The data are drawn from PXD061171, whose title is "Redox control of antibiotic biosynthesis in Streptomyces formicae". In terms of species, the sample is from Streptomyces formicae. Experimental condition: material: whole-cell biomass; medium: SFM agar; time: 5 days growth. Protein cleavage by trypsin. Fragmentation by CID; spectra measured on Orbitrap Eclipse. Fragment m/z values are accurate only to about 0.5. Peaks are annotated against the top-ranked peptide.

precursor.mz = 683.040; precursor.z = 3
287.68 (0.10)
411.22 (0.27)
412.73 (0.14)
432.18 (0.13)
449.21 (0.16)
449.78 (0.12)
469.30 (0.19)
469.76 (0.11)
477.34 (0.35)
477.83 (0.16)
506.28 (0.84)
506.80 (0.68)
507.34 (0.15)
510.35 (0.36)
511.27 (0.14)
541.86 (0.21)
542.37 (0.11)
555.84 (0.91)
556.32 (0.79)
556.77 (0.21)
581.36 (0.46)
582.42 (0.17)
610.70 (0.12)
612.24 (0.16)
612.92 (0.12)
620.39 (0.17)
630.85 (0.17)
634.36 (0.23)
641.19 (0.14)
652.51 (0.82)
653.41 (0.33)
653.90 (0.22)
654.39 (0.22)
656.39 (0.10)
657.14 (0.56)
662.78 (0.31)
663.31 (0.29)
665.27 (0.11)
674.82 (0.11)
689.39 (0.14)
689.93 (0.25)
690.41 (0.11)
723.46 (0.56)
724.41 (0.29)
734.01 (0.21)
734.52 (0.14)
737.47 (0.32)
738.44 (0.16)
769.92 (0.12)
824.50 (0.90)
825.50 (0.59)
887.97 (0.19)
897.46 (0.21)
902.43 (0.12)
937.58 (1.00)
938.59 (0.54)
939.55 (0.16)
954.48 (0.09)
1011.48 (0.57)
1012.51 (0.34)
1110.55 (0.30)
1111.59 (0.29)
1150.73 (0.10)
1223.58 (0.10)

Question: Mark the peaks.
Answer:
411.22 → y3
510.35 → y4
581.36 → y5
652.51 → y6
723.46 → y7
824.50 → y8
412.73 → y8²⁺
937.58 → y9
469.30 → y9²⁺
1150.73 → y12
477.34 → b2
897.46 → b5
954.48 → b6
1011.48 → b7
1110.55 → b8
555.84 → b8²⁺
1223.58 → b9
662.78 → b10²⁺
734.01 → b12²⁺
634.36 → y6-H2O
653.90 → b10-H2O²⁺
689.39 → b11-H2O²⁺
737.47 → b4 or y14²⁺
511.27 → y4 M+1
582.42 → y5 M+1
653.41 → y6 M+1
724.41 → y7 M+1
825.50 → y8 M+1
938.59 → y9 M+1
1012.51 → b7 M+1

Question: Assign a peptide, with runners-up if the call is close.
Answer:
1. [TMTpro]-TAPYC[Carbamidomethyl]GGVLTAAAVHVR (confidence 0.99)

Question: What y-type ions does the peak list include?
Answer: y3, y4, y5, y6, y7, y8, y9 and y12.

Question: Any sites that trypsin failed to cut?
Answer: No, none.

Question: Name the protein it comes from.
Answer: chorismate mutase (KY5_7676, A0A291QMI0), residues 170 to 186.